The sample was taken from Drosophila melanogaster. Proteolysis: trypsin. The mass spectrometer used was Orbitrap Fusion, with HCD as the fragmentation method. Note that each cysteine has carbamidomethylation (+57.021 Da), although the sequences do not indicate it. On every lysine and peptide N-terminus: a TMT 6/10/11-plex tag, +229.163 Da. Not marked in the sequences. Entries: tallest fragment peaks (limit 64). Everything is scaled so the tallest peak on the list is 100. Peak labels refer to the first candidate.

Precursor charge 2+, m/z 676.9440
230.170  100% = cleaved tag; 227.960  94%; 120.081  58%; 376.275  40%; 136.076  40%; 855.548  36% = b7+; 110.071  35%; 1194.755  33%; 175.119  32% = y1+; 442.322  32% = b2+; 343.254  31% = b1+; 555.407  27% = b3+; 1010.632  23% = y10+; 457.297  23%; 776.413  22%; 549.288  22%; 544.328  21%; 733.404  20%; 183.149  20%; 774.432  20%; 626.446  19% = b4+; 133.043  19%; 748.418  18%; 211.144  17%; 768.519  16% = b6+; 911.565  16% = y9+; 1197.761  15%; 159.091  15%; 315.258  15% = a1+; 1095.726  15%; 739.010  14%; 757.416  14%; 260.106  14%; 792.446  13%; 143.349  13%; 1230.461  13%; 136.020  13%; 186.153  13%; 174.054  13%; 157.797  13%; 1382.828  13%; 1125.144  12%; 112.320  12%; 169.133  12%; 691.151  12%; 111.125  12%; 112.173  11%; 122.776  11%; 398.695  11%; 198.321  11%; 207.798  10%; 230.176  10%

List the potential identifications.
LVLAAASPLIR (0.99)